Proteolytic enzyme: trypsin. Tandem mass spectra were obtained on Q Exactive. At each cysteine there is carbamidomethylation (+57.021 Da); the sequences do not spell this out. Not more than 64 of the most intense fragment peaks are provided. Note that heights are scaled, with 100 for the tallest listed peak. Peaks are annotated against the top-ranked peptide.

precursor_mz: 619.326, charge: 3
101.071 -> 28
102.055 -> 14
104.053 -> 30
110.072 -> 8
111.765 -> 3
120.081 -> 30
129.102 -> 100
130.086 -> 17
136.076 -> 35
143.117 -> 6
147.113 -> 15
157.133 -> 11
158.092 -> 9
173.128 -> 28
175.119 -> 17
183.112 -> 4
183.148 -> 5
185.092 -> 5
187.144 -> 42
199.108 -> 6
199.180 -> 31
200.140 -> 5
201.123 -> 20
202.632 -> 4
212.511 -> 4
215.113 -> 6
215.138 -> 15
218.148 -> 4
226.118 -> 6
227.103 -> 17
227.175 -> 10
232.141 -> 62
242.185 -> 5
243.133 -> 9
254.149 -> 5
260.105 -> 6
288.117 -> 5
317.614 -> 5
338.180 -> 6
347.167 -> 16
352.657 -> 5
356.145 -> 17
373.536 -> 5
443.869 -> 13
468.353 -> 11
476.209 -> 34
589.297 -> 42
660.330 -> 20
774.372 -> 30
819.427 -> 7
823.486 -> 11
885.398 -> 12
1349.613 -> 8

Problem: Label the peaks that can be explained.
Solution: {"175.119": "y1 +R", "232.141": "y2 +G", "347.167": "y3 +D", "476.209": "y4 +E", "589.297": "y5 +I", "660.330": "y6 +A", "774.372": "y7 +N", "227.175": "b2 +LL", "468.353": "b4 +KL", "823.486": "b7 +PEE", "158.092": "y1-NH3", "215.113": "y2-NH3", "885.398": "y8-NH3", "199.180": "a2", "356.145": "internal PEE", "101.071": "immonium Q", "102.055": "immonium E", "104.053": "immonium M"}

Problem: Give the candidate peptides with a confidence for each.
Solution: LLKLPEEMQNAIEDGR [99%]

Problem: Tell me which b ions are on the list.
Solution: b2, b4 and b7.

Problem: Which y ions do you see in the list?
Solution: y1, y2, y3, y4, y5, y6 and y7.